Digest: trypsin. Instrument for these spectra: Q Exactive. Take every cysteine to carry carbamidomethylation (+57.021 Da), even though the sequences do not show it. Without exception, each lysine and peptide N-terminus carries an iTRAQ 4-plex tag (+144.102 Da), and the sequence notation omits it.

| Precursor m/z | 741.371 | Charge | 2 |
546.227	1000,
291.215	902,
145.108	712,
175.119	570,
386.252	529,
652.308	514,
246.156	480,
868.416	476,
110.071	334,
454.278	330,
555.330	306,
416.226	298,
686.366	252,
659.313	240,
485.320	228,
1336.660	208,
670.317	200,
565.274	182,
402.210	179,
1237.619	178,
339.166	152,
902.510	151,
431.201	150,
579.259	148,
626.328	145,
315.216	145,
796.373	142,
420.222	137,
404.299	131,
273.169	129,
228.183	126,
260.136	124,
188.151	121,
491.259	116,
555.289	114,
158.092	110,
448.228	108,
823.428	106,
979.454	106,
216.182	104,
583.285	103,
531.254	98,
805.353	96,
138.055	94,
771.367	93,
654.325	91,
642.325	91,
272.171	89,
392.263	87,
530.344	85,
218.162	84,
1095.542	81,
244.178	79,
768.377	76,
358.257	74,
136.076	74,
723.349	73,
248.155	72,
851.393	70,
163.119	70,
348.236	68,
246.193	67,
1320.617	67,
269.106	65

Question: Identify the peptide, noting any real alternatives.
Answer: {"DGNDLHMTYK": "99%"}

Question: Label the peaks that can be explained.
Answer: 291.215 -> y1, 454.278 -> y2, 555.330 -> y3, 686.366 -> y4, 823.428 -> y5, 260.136 -> b1, 431.201 -> b3, 546.227 -> b4, 659.313 -> b5, 796.373 -> b6, 768.377 -> a6, 110.071 -> Imm-H, 136.076 -> Imm-Y, 145.108 -> whole tag

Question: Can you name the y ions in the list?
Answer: y1, y2, y3, y4 and y5.

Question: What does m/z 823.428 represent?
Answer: The peak at m/z 823.428 is y5: the last 5 residues (HMTYK), charge 1+.